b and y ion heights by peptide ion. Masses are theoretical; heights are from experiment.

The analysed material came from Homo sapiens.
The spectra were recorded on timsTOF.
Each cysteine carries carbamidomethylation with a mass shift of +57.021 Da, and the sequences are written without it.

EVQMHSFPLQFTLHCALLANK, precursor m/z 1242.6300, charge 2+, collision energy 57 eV
332.193 37 = y3
357.177 69 = b3
445.277 39 = y4
558.361 62 = y5
625.276 52 = b5
629.398 42 = y6
712.308 85 = b6
859.377 55 = b7
956.429 100 = b8
1197.572 22 = b10
1625.883 33 = y14

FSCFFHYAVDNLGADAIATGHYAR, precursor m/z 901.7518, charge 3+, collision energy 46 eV
388.196 54 = y7++
395.138 39 = b3
409.219 47 = y3
542.207 11 = b4
546.278 24 = y4
603.300 4 = y5
658.341 26 = y13++
689.275 29 = b5
694.790 26 = b11++
704.347 44 = y6
715.363 11 = y14++
775.385 100 = y7
815.361 4 = b14++
888.469 24 = y8
959.506 33 = y9
989.397 13 = b7
1074.533 13 = y10
1159.503 28 = b9
1202.591 40 = y12

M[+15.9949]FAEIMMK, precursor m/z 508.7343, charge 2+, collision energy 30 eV
295.111 16 = b2
409.194 46 = y3
651.320 100 = y5
722.358 36 = y6
869.426 44 = y7

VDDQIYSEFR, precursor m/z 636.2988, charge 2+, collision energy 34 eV
215.103 13 = b2
322.187 23 = y2
330.130 13 = b3
451.230 19 = y3
458.188 16 = b4
538.262 31 = y4
571.272 6 = b5
701.325 100 = y5
734.336 15 = b6
814.409 40 = y6
821.368 8 = b7
942.468 21 = y7
1057.495 13 = y8
1172.522 14 = y9

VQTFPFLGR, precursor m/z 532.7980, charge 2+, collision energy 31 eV
228.134 18 = b2
329.182 28 = b3
345.224 13 = y3
476.250 10 = b4
492.293 27 = y4
573.303 27 = b5
589.346 100 = y5
736.414 53 = y6
837.462 48 = y7
965.520 13 = y8

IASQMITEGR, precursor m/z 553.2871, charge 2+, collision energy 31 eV
232.140 28 = y2
272.160 15 = b3
361.183 17 = y3
400.219 10 = b4
462.231 44 = y4
531.260 29 = b5
575.315 73 = y5
644.344 18 = b6
706.355 100 = y6
834.414 37 = y7
921.446 77 = y8
931.455 12 = b9
992.483 21 = y9

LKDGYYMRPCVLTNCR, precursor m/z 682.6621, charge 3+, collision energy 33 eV
242.186 7 = b2
357.213 56 = b3
414.235 64 = b4
514.255 66 = b8++
577.298 32 = b5
653.812 48 = y10++
845.387 55 = y13++
902.900 100 = y14++

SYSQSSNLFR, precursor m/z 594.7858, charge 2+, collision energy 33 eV
322.187 25 = y2
435.271 28 = y3
549.314 51 = y4
636.346 73 = y5
723.378 88 = y6
851.437 46 = y7
938.469 100 = y8

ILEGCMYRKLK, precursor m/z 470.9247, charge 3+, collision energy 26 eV
260.197 18 = y2
499.767 19 = y7++
528.278 14 = y8++
576.289 15 = b9++
592.799 100 = y9++
649.341 82 = y10++

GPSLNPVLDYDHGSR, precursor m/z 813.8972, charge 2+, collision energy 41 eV
242.114 29 = b3
319.172 31 = y3
355.198 28 = b4
456.231 69 = y4
469.241 60 = b5
566.293 47 = b6
571.258 50 = y5
665.362 21 = b7
734.322 38 = y6
778.446 18 = b8
849.349 25 = y7
893.473 22 = b9
962.433 54 = y8
1056.536 13 = b10
1061.501 5 = y9
1158.554 100 = y10
1171.563 25 = b11
1272.597 53 = y11
1472.713 28 = y13

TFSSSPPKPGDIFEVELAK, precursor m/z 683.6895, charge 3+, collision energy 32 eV
249.123 74 = b2
331.234 50 = y3
336.155 56 = b3
460.277 43 = y4
559.345 51 = y5
609.324 46 = y11++
688.388 19 = y6
721.898 100 = y13++
770.424 57 = y14++
813.940 74 = y15++
835.456 30 = y7
857.457 46 = y16++
900.973 66 = y17++
1101.521 20 = b11
1217.641 33 = y11